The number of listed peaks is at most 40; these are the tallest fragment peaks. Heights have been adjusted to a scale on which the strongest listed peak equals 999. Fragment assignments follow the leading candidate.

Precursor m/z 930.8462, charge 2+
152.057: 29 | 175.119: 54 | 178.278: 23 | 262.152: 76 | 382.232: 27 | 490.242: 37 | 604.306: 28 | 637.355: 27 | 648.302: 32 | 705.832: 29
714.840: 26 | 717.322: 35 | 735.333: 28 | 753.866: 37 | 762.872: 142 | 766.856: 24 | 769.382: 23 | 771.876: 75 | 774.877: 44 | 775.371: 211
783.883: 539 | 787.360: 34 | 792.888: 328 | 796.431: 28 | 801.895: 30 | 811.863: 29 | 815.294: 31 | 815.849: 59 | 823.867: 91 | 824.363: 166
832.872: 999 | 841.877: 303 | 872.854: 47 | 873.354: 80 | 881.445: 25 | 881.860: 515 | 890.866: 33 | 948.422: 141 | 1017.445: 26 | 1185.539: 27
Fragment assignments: no assignments
Sequence: not identified

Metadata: The study's record names Saccharomyces cerevisiae and Homo sapiens. Conditions of this sample: extract: phosphopeptides (Fe(III)-IMAC enrichment). Mass spectrometer used: Orbitrap Fusion Lumos.